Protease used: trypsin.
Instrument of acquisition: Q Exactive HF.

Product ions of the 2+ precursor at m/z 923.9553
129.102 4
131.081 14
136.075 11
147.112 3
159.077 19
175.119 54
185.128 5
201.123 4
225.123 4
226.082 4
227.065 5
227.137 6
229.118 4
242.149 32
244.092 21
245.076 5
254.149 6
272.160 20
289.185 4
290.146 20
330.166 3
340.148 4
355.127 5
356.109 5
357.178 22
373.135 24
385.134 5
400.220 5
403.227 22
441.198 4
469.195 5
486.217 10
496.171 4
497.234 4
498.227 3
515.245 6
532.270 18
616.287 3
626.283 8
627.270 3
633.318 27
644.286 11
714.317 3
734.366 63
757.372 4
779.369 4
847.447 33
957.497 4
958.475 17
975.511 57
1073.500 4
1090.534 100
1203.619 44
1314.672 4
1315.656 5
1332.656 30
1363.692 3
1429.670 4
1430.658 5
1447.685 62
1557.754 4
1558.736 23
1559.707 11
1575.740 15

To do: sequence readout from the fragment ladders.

Precursor m/z 923.9553, charge 2+, neutral mass 1845.896 Da.

y series (read from the C-terminus; start 19.018, water plus a proton):
y1 175.119: +156.101 = R
y2 290.146: +115.027 = D
y3 403.227: +113.081 = L/I
y4 532.270: +129.043 = E
y5 633.318: +101.048 = T
y6 734.366: +101.048 = T
y7 847.447: +113.081 = L/I
y8 975.511: +128.064 = Q
y9 1090.534: +115.023 = a mass that would fit D
y10 1203.619: +113.085 = L/I
y11 1332.656: +129.037 = E
y12 1447.685: +115.029 = D
y13 1575.740: +128.055 = Q
Remaining mass between the last y ion and MH+: 271.16 = a gap that this step does not resolve

b series | from N-terminus | start H+ (1.007):
b2 159.077: +158.070 = maybe A + S, or G + T; order not shown
b3 272.160: +113.083 = L/I
b4 400.220: +128.060 = Q
b5 515.245: +115.025 = D
b6 644.286: +129.041 = E
b7 757.372: +113.086 = L/I
b(n) 1315.656: +558.284 = a gap that this step does not resolve

Sequence with mass gaps: [gap 158.070]LQDEL[gap 115.023]QLTTELDR. I and L are not distinguished.

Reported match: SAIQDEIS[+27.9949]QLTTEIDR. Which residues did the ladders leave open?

SA weighs 158.069, for the gap of 158.070.
S[+27.9949] weighs 115.027, for the gap of 115.023.
The whole peptide comes to 1845.896 Da, against 1845.896 measured.

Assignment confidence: 90%
Fragment assignments: 131.081 -> a2, 159.077 -> b2, 175.119 -> y1, 185.128 -> int AI, 201.123 -> int IS[+27.9949]-28, 227.065 -> int DE-18, 229.118 -> int IS[+27.9949], 242.149 -> int IQ, 244.092 -> int QD, 245.076 -> int DE, 254.149 -> b3-18, 272.160 -> b3, 290.146 -> y2, 355.127 -> int QDE-18, 357.178 -> int IQD, 373.135 -> int QDE, 400.220 -> b4, 403.227 -> y3, 486.217 -> int IQDE, 497.234 -> b5-18, 498.227 -> b5-17, 515.245 -> b5, 532.270 -> y4, 616.287 -> y5-17, 626.283 -> b6-18, 627.270 -> b6-17, 633.318 -> y5, 644.286 -> b6, 734.366 -> y6, 757.372 -> b7, 779.369 -> y13-18^2, 847.447 -> y7, 957.497 -> y8-18, 958.475 -> y8-17, 975.511 -> y8, 1073.500 -> y9-17, 1090.534 -> y9, 1203.619 -> y10, 1314.672 -> y11-18, 1315.656 -> b12, 1332.656 -> y11, 1429.670 -> y12-18, 1430.658 -> y12-17, 1447.685 -> y12, 1557.754 -> b14, 1558.736 -> y13-17, 1575.740 -> y13